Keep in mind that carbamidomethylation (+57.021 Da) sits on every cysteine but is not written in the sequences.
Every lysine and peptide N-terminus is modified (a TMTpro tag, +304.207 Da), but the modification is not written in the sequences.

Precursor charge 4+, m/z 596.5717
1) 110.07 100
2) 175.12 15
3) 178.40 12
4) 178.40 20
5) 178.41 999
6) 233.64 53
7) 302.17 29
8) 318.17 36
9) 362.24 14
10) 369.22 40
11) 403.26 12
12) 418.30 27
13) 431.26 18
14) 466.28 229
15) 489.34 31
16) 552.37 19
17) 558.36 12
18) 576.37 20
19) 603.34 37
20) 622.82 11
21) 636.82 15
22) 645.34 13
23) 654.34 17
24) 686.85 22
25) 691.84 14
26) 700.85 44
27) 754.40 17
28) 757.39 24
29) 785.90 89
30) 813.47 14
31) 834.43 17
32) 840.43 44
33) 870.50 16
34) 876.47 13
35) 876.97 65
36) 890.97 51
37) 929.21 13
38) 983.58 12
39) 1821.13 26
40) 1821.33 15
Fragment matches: none made
Match: no peptide assigned

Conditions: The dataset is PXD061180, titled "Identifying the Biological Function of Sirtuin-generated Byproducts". The sample derives from Homo sapiens. Recorded for this sample: strain: HCT116; material: cell lysate; extract: soluble fraction after 48-58 °C heat gradient; multiplexed treatments: water control, O-acetyl-ADP-ribose, ADP-ribose, nicotinamide, NAD, AMP (1 mM each). Enzyme: trypsin. Instrument: Orbitrap Fusion Lumos, HCD.